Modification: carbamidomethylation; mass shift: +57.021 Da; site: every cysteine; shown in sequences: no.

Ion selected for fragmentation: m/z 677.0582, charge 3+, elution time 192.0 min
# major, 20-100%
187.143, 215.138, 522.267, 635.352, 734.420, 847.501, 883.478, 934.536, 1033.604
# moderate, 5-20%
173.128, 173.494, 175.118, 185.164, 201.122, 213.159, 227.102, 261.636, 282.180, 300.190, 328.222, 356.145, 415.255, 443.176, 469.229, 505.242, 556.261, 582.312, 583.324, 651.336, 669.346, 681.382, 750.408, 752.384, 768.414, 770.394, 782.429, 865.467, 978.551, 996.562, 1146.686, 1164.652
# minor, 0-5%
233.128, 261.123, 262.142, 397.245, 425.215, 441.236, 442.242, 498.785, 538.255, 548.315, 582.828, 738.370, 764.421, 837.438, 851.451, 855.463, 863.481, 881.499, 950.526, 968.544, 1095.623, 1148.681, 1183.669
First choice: TLLSPEEILVSIVIPYSR
Chance of being right: 0.99
Alternative assignments: n/a
Modifications: none; Monoisotopic mass: 2028.1507 Da; Organism: Mus musculus
Fragment matches: y4 522.267, y6 734.420, y8 934.536, y5 635.352, a2 187.143, b2 215.138, b8 883.478, y7 847.501, y9 1033.604, b7 770.394, internal PEEI 469.229, internal PEE 356.145, b8-H2O 865.467, y4-NH3 505.242, b7-H2O 752.384, y10 1146.686, internal PEEIL 582.312, b9 996.562, y4 2+ 261.636, internal LVS 300.190, internal SPEE 443.176, internal PEEILV 681.382, b3 328.222, b11-H2O 1164.652, internal LS 201.122, internal LV-CO 185.164, internal LVS-H2O 282.180, internal LS-CO 173.128, internal PE 227.102, b4 415.255, y1 175.118, b9-H2O 978.551, internal LV 213.159, y3 425.215, b4-H2O 397.245, internal PY-CO 233.128, internal PY 261.123, b10 1095.623

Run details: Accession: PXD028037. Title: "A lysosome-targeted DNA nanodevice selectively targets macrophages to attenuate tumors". Source species: Mus musculus. Digestion of the proteins employed trypsin. Instrument = Orbitrap Fusion Lumos; fragmentation = HCD.